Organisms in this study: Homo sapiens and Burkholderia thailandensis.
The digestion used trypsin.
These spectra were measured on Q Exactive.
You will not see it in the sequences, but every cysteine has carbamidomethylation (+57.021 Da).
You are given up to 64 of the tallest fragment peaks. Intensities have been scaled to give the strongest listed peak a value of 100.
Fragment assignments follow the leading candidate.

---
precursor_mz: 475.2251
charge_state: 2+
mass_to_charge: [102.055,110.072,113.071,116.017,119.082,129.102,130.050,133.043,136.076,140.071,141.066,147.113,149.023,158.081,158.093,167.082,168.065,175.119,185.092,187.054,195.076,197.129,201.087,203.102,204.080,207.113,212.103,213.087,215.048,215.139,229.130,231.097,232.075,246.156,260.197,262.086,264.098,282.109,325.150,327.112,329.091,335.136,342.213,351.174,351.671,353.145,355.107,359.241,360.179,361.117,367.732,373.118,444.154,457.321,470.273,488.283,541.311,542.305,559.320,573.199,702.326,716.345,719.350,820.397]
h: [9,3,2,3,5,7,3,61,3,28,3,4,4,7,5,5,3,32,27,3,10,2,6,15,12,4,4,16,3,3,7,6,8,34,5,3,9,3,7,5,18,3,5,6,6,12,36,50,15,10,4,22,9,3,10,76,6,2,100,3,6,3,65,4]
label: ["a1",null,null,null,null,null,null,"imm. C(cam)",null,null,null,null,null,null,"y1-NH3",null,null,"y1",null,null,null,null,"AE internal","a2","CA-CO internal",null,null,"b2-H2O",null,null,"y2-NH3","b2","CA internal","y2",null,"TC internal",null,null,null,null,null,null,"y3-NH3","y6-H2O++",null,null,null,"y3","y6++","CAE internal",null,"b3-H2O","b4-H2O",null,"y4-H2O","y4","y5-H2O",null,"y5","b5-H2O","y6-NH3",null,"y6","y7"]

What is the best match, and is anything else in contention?
ETCAELAR
ID confidence: 0.99

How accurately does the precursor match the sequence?
The computed m/z is 475.2240; the error is therefore +2.3 ppm.